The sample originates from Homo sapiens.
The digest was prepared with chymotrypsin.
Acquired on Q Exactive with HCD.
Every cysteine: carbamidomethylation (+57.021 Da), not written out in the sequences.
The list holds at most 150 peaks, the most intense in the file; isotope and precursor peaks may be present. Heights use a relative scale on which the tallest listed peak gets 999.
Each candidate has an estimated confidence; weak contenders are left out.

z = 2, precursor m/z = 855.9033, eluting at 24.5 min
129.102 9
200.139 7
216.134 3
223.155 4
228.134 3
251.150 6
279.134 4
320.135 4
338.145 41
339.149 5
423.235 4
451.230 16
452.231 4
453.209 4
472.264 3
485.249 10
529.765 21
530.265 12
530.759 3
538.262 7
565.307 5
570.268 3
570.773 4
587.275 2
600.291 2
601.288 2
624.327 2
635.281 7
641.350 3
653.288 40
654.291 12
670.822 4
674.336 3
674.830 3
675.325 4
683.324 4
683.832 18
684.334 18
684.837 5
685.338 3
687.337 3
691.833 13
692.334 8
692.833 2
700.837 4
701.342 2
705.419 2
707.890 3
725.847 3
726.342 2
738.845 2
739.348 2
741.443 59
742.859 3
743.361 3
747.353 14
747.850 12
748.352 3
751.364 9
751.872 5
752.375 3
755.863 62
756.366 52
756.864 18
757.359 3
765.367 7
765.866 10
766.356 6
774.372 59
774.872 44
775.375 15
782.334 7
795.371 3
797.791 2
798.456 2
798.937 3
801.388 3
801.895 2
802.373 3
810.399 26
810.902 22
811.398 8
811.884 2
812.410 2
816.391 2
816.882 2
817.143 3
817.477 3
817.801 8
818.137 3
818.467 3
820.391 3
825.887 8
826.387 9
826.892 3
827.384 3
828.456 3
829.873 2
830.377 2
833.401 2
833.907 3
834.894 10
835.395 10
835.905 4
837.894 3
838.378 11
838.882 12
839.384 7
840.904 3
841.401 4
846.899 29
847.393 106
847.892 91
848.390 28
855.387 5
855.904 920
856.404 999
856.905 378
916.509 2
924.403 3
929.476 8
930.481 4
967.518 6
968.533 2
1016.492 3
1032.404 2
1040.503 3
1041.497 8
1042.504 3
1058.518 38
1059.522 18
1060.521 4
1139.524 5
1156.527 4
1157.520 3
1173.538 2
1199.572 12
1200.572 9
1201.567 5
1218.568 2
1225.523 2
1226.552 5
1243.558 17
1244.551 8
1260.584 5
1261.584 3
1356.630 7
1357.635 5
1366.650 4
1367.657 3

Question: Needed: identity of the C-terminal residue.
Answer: Tyrosine [Y].

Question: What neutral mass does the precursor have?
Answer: The calculation (m/z − 1.00728) × 2 returns 1709.792 Da.

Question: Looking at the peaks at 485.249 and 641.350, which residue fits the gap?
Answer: The spacing of 156.101 matches arginine (R), whose residue mass is 156.101.

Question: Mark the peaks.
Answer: 856.404 p^2 iso1, 855.904 p^2, 856.905 p^2 iso2, 847.393 p-17^2, 847.892 p-17^2 iso1, 755.863 y11^2, 756.366 y11^2 iso1, 338.145 b3, 653.288 b6, 1058.518 y7, 846.899 p-18^2, 848.390 p-17^2 iso2, 529.765 y7^2, 756.864 y11^2 iso2, 1059.522 y7 iso1, 1243.558 y9-17, 451.230 b4, 747.353 y11-17^2, 691.833 b11^2, 747.850 y11-17^2 iso1, 654.291 b6 iso1, 530.265 y7^2 iso1, 765.866 b12^2 iso1, 485.249 y3, 1041.497 y7-17, 1244.551 y9-17 iso1, 929.476 y6, 692.334 b11^2 iso1, 782.334 b7, 1356.630 y10-17, 765.367 b12^2, 538.262 b5, 635.281 b6-18, 251.150 internal HI, 1260.584 y9, 339.149 b3 iso1, 1226.552 b10, 1357.635 y10-17 iso1, 1156.527 y8-17, 1060.521 y7 iso2, 320.135 b3-18, 930.481 y6 iso1, 453.209 internal HISD, 452.231 b4 iso1, 423.235 a4, 223.155 internal HI-28, 683.324 b11-17^2, 1040.503 y7-18, 748.352 y11-17^2 iso2, 757.359 y11^2 iso3, 1261.584 y9 iso1, 1042.504 y7-17 iso1, 687.337 y10^2, 820.391 y12^2, 641.350 y4, 692.833 b11^2 iso2, 811.884 y12-17^2, 624.327 y4-17, 1173.538 y8, 587.275 y8^2

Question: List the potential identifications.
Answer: AEHISDECKRRFY
Confidence: near certain, 99%

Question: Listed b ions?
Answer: b3, b4, b5, b6, b7, b10, b11 and b12.

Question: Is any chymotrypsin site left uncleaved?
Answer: The missed-cleavage count is 1, with no cut after F12.